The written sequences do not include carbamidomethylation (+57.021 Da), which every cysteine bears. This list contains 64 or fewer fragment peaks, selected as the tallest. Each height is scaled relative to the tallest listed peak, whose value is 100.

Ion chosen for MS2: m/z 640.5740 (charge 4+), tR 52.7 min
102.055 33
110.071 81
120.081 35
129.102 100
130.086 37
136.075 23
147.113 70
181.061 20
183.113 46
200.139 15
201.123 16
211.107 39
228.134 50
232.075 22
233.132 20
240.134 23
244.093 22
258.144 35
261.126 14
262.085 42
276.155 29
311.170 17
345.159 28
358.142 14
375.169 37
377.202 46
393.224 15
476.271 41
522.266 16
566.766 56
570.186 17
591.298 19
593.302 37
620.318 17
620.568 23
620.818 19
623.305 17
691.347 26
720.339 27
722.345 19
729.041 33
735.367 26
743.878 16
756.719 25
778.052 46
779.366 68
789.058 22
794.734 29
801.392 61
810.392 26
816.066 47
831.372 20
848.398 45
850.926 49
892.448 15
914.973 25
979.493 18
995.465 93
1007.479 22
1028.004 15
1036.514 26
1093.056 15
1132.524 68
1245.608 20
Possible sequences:
- LNM[Oxidation]LNEKVDQLLHFQEDVTEK 0.99
Chemical formula: C111H179N29O38S; Calculated mass: 2558.2687 Da; Explained intensity: 77%; Cleavages seen: 19 of 20; Organism: Homo sapiens; Observed mass: 2558.267 Da; Order not shown by the fragments: Q10-L11
Matched peaks: [(102.055, "immonium E"), (110.071, "immonium H"), (120.081, "immonium F"), (129.102, "y1-H2O+"), (130.086, "y1-NH3+"), (147.113, "y1+"), (183.113, "internal-VT-H2O"), (200.139, "a2+"), (201.123, "internal-VT"), (211.107, "b2-NH3+"), (228.134, "b2+"), (233.132, "internal-M[Oxidation]L-CO"), (244.093, "internal-NE"), (258.144, "y2-H2O+"), (261.126, "internal-M[Oxidation]L"), (262.085, "internal-NM[Oxidation]"), (276.155, "y2+"), (311.170, "b3-CH4SO+"), (358.142, "b3-NH3+"), (375.169, "b3+"), (377.202, "y3+"), (476.271, "y4+"), (566.766, "y9++"), (591.298, "y5+"), (623.305, "y10++"), (691.347, "y17+++"), (720.339, "y6+"), (729.041, "y18+++"), (735.367, "y12-NH3++"), (743.878, "y12++"), (778.052, "y19+++"), (801.392, "y13++"), (816.066, "y20+++"), (831.372, "y7-NH3+"), (848.398, "y7+"), (850.926, "y14++"), (914.973, "y15++"), (979.493, "y16++"), (995.465, "y8+"), (1028.004, "y17-NH3++"), (1036.514, "y17++"), (1093.056, "y18++"), (1132.524, "y9+"), (1245.608, "y10+")]

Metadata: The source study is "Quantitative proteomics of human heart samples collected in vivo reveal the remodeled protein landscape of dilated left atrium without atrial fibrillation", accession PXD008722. Organism: Homo sapiens. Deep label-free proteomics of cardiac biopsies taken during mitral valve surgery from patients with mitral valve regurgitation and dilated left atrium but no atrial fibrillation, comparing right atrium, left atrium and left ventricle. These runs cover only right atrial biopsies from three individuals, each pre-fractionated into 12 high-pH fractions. Conditions of this sample: material: right atrium biopsy; clinical group: mitral valve regurgitation; fraction: 11. The proteins underwent trypsin digestion. Instrument: Q Exactive, HCD.